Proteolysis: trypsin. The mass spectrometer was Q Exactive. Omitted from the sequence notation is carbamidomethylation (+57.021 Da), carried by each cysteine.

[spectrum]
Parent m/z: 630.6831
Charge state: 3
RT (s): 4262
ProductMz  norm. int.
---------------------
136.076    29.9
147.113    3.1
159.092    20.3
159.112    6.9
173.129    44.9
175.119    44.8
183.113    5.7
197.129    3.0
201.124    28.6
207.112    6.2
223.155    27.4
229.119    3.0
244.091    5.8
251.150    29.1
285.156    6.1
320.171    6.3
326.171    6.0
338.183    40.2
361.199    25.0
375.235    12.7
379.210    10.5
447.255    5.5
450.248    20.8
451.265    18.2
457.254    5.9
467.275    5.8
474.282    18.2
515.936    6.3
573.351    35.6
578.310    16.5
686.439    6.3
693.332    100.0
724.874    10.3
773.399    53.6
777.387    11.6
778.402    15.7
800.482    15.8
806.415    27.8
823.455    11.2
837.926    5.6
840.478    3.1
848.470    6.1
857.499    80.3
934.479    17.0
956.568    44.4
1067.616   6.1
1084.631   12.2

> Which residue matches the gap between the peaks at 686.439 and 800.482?
The residue mass of asparagine (N) is 114.043, which matches the gap of 114.043.

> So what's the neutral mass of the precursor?
1889.027 Da, obtained as 3 × (m/z − 1.00728).

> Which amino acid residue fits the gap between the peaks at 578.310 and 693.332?
With a residue mass of 115.027, aspartate (D) matches the gap of 115.022.

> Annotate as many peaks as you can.
| m/z | ion |
|---|---|
| 175.119 | y(1) +R |
| 474.282 | y(3) +WL |
| 573.351 | y(4) +V |
| 686.439 | y(5) +I |
| 800.482 | y(6) +N |
| 857.499 | y(7) +G |
| 956.568 | y(8) +V |
| 1084.631 | y(9) +Q |
| 251.150 | b(2) +HI |
| 379.210 | b(3) +Q |
| 450.248 | b(4) +A |
| 578.310 | b(5) +Q |
| 693.332 | b(6) +D |
| 806.415 | b(7) +I |
| 934.479 | b(8) +Q |
| 457.254 | y(3)-NH3 |
| 840.478 | y(7)-NH3 |
| 1067.616 | y(9)-NH3 |
| 361.199 | b(3)-H2O |
| 223.155 | a(2) |
| 201.124 | DI-CO internal |
| 229.119 | DI internal |
| 244.091 | QD internal |
| 285.156 | QVG internal |
| 159.092 | imm(W) |

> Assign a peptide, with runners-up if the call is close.
HIQAQDIQVGNIVWLR
Conf.: very strong, 99%

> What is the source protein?
Phospholipid-transporting ATPase 2 (ALA2, P98205), residues 113 to 128; it is shared, with other genes numbering 1.

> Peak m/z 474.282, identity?
Ion: y(3). m/z: 474.282. Corresponds to the last 3 residues (WLR), charge 1+.

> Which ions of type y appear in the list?
y1, y3, y4, y5, y6, y7, y8 and y9.

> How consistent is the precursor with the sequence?
Against the calculated m/z of 630.6830, the error is +0.2 ppm.